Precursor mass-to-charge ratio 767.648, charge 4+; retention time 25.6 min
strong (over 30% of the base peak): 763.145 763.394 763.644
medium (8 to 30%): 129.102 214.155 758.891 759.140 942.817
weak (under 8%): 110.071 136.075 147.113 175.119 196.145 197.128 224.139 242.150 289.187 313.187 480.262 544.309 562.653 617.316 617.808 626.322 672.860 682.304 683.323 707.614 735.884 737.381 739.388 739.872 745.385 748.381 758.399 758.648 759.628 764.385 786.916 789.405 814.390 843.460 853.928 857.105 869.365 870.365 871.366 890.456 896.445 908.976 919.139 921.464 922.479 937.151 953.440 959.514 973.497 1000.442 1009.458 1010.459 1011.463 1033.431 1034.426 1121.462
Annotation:
110.071,H immonium
129.102,y_1-H2O
147.113,y_1
214.155,a_2
224.139,b_2-H2O
242.150,b_2
289.187,y_3
313.187,b_3
480.262,y_9++
544.309,y_10++
617.316,b_11-H2O++
617.808,b_11-NH3++
626.322,b_11++
672.860,y_13++
683.323,b_12-NH3++
737.381,y_14++
739.872,b_13-NH3++
748.381,b_13++
763.145,prec-H2O++++
763.394,prec-NH3++++
763.644,prec-NH3++++ isotope
786.916,y_15++
789.405,b_14-NH3++
843.460,y_16++
853.928,b_15-NH3++
857.105,y_23+++
908.976,y_17++
919.139,y_25+++
942.817,y_26+++
959.514,y_9
973.497,y_18++
Shortlist: {"QLASVKEQTHEMLVEAGEKGQEKIDAAK": "99%"}
Molecular formula: C130H219N37O46S
Monoisotopic mass: 3066.5656 Da
Matched intensity: 76%
Bond coverage: 13 of 27
Source protein: ATP synthase subunit b (atpF, B2UNX8)
Location: 70-97
Observed mass: 3066.563 Da
Residues the ladder does not order: Q1-L2, S4-V5, K6-H10, A16-E18, G20-D25

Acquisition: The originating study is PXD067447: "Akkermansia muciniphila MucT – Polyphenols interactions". Sample source (organism): Akkermansia muciniphila ATCC BAA-835. The protease here was trypsin. Which instrument and fragmentation? Orbitrap Exploris 480 and HCD.